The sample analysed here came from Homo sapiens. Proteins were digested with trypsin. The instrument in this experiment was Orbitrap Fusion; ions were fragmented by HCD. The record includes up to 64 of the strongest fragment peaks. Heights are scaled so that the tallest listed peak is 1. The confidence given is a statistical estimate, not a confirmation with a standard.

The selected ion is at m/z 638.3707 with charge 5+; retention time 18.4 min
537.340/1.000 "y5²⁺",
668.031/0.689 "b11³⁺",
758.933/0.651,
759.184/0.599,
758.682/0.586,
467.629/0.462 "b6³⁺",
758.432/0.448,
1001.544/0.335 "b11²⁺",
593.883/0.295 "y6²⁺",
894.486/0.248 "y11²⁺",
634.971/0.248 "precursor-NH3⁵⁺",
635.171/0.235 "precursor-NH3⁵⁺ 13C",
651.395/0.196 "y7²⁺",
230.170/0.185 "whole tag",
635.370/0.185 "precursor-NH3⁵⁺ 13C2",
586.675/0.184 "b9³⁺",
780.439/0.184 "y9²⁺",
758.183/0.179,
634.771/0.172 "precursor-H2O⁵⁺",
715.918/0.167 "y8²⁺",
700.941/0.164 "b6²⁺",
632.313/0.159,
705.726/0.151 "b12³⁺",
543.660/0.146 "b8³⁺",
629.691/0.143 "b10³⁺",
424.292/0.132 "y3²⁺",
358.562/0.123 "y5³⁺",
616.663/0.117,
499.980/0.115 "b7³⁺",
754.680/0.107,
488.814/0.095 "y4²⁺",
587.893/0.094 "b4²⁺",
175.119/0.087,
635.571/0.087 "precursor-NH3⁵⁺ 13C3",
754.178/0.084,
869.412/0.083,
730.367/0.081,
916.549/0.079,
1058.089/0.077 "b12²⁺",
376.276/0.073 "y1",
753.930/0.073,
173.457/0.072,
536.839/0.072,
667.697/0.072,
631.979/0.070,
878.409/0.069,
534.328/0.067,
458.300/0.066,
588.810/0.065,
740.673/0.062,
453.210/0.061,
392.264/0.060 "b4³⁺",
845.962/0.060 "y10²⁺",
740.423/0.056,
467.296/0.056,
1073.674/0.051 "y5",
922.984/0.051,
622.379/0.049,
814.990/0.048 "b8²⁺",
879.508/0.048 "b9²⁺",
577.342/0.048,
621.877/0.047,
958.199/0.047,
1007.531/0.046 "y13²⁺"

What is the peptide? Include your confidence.
(tmt)-K(tmt)ETK(tmt)PEPMEEDLPENK(tmt)K(tmt)
Reliability: 99%

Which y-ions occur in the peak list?
y1, y3, y4, y5, y6, y7, y8, y9, y10, y11 and y13.

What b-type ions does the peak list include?
b4, b6, b7, b8, b9, b10, b11 and b12.

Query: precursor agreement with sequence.
Theoretical m/z 638.3710; mass error -0.4 ppm.